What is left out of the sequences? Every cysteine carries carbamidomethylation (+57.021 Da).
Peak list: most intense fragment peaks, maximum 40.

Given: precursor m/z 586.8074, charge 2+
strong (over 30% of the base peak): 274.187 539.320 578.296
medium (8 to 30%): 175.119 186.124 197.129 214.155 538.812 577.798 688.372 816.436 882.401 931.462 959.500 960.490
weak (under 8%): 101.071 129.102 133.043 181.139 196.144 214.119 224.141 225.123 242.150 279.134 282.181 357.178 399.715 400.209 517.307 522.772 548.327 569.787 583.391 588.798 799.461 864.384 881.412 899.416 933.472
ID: QLDQGNKDVR (almost certain)
Calculated mass: 1171.5945 Da; Intensity explained: 61%; Backbone bonds with an ion: 7 of 9; Taxon: Homo sapiens; Neutral mass: 1171.600 Da; Residues the ladder does not order: G5-N6, K7-D8
Peak identities: a1+ at 101.07 | y1+ at 175.12 | a2+ at 214.16 | b2-H2O+ at 224.14 | b2-NH3+ at 225.12 | b2+ at 242.15 | y2+ at 274.19 | b3+ at 357.18 | y7-H2O++ at 399.72 | y7-NH3++ at 400.21 | y4+ at 517.31 | y9++ at 522.77 | p-H2O++ at 577.80 | p-NH3++ at 578.30 | y6+ at 688.37 | y7+ at 816.44 | b8-H2O+ at 881.41 | b8-NH3+ at 882.40 | b8+ at 899.42 | y8+ at 931.46

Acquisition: organism=Homo sapiens. Sample conditions: extract: whole proteome; method: triplex SILAC (light/medium/heavy), basic reversed-phase fractionation, Q Exactive; silac mix: light DMSO, medium lenalidomide 1 uM, heavy lenalidomide 10 uM; fraction: 06. Digestion enzyme: trypsin. MS/MS fragmentation: HCD.